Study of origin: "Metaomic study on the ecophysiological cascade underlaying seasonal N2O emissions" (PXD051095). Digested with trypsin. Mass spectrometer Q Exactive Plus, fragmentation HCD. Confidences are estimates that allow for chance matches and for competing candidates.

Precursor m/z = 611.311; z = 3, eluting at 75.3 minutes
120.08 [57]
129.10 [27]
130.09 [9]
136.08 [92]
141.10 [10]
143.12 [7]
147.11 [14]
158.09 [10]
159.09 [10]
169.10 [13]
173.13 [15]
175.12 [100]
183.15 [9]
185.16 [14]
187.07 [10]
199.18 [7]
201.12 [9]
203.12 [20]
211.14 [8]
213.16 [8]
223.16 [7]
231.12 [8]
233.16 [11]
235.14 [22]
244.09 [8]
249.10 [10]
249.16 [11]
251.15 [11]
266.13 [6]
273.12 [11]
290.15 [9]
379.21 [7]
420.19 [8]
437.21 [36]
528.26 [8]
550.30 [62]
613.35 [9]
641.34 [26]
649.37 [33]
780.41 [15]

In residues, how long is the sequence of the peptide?
The peptide has 16 residues.

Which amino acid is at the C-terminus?
That is arginine (R).

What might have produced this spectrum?
  YVQHLPAGGEMVLFDR: 99%

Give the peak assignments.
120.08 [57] imm. F
129.10 [27] unassigned
130.09 [9] unassigned
136.08 [92] imm. Y
141.10 [10] int. PA-CO
143.12 [7] unassigned
147.11 [14] unassigned
158.09 [10] y1-NH3
159.09 [10] unassigned
169.10 [13] int. PA
173.13 [15] unassigned
175.12 [100] y1
183.15 [9] int. LP-CO
185.16 [14] int. VL-CO
187.07 [10] int. GE
199.18 [7] unassigned
201.12 [9] unassigned
203.12 [20] int. MV-CO
211.14 [8] int. LP
213.16 [8] int. VL
223.16 [7] int. HL-CO
231.12 [8] int. MV
233.16 [11] unassigned
235.14 [22] a2
244.09 [8] int. GGE
249.10 [10] unassigned
249.16 [11] unassigned
251.15 [11] int. HL
266.13 [6] int. QH
273.12 [11] y2-NH3
290.15 [9] y2
379.21 [7] int. QHL
420.19 [8] y3-NH3
437.21 [36] y3
528.26 [8] b4
550.30 [62] y4
613.35 [9] a5
641.34 [26] b5
649.37 [33] y5
780.41 [15] y6

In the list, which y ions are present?
y1, y2, y3, y4, y5 and y6.

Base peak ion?
The m/z 175.12 peak is y1, meaning the last residue (R), charge 1+.